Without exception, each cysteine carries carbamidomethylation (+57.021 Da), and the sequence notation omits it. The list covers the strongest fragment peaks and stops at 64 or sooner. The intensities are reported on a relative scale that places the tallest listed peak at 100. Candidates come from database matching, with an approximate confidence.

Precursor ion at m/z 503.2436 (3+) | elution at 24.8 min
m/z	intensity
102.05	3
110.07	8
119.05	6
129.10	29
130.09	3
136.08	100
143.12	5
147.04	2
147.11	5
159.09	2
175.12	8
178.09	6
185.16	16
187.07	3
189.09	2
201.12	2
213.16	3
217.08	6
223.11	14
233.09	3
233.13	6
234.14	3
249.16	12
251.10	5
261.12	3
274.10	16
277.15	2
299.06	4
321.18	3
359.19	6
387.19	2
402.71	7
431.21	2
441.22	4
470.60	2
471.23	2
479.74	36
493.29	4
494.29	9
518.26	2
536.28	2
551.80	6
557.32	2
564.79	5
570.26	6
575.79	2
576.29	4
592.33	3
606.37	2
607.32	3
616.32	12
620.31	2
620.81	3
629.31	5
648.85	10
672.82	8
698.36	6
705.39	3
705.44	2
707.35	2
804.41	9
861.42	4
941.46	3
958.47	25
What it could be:
1. YSEGIPYKEHER | secure, 99%
Chemical formula: C67H98N18O22
Theoretical neutral mass: 1506.7103 Da
Intensity explained: 59%
Organism: Homo sapiens
Matched peaks: 175.12 = y1, 441.22 = y3, 570.26 = y4, 698.36 = y5, 861.42 = y6, 431.21 = y6^2, 958.47 = y7, 479.74 = y7^2, 536.28 = y8^2, 564.79 = y9^2, 629.31 = y10^2, 672.82 = y11^2, 251.10 = b2, 620.31 = y10-18^2, 233.09 = b2-18, 223.11 = a2, 187.07 = internal EG, 189.09 = internal SE-28, 217.08 = internal SE, 233.13 = internal PY-28, 261.12 = internal PY, 274.10 = internal SEG, 387.19 = internal SEGI, 102.05 = immonium E, 110.07 = immonium H, 136.08 = immonium Y, 620.81 = y10-18^2+i

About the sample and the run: The sample was sourced from Homo sapiens. Sample details: method: strong cation exchange fractionation; extract: strong cation exchange peptide fraction; fraction: SCX fraction X. Digestion was done with trypsin. Fragmentation | HCD.